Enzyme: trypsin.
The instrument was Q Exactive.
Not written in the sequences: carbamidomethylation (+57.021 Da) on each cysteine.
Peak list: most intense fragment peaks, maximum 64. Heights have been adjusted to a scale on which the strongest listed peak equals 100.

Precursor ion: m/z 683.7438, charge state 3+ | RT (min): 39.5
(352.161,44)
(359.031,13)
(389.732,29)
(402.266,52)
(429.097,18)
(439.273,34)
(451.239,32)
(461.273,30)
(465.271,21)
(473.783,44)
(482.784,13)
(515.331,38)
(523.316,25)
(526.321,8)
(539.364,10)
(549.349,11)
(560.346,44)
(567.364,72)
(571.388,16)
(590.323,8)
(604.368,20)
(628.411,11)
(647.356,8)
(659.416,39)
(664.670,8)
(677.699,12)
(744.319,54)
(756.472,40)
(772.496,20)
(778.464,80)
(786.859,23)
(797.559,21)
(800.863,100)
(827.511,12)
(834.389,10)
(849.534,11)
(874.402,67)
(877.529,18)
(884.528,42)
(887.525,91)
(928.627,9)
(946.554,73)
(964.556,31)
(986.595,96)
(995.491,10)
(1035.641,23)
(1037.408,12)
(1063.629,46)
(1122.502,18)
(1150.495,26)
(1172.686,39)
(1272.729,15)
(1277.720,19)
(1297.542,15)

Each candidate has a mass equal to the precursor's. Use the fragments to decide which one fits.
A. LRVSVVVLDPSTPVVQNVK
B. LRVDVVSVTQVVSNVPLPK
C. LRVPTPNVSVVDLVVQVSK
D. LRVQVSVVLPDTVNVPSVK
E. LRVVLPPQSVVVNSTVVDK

C
Tally of matched b and y ions: 1 for A, 0 for B, 16 for C, 0 for D and 0 for E.

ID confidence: high, 99%
Ions assigned: 389.732 b7(2+), 439.273 b8(2+), 461.273 y4, 473.783 b9-H2O(2+), 482.784 b9(2+), 523.316 b10-H2O(2+), 549.349 b5-H2O, 560.346 y5, 567.364 b5, 659.416 y6, 772.496 y7, 778.464 b7, 849.534 a8, 877.529 b8, 887.525 y8, 946.554 b9-H2O, 964.556 b9, 986.595 y9, 1035.641 a10, 1063.629 b10, 1172.686 y11, 1277.720 b12